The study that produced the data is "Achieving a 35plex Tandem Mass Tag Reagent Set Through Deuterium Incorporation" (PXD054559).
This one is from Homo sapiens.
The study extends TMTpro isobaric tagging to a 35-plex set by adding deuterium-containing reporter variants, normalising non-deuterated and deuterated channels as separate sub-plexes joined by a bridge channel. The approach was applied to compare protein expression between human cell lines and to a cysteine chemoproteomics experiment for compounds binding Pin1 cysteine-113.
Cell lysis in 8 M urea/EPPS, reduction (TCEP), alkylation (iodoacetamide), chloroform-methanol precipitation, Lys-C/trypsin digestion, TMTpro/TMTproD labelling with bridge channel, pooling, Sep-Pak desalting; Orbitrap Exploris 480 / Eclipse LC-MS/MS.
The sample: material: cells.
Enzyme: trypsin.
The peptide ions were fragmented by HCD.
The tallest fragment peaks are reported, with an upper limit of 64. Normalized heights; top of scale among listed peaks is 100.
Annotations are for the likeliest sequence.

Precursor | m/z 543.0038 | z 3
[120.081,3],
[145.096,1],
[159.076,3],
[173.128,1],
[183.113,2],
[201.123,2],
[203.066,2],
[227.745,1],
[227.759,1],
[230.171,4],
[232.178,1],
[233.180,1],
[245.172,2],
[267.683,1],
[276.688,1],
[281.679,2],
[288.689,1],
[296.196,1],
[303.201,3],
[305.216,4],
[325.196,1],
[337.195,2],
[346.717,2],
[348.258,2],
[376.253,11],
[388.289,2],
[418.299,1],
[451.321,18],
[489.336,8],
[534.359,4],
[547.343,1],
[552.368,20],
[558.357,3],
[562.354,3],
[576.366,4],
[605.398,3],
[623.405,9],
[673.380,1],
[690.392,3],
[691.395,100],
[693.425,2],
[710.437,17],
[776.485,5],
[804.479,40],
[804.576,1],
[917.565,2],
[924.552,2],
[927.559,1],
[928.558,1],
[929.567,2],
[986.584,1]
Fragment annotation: 451.321 is y1 | 552.368 is y2 | 276.688 is y2++ | 623.405 is y3 | 710.437 is y4 | 376.253 is b1 | 489.336 is b2 | 576.366 is b3 | 691.395 is b4 | 804.479 is b5 | 917.565 is b6 | 534.359 is y2-H2O | 267.683 is y2-H2O++ | 605.398 is y3-H2O | 303.201 is y3-H2O++ | 346.717 is y4-H2O++ | 558.357 is b3-H2O | 673.380 is b4-H2O | 986.584 is b7-H2O | 348.258 is a1 | 776.485 is a5 | 159.076 is int. SA | 173.128 is int. LS-CO | 183.113 is int. LS-H2O | 201.123 is int. LS | 203.066 is int. SD | 305.216 is cleaved tag
Assignment: (tmtpro)-ALSDLISATK(tmtpro), 99%
Mods: a TMTpro tag on the N-terminus and a TMTpro tag on K10 | Chemical formula: C60[13C]14H129N13[15N]4O22 | Calculated mass: 1625.9849 Da | Matched intensity: 86% | Bonds covered: 9 of 9 | Protein's organism: Homo sapiens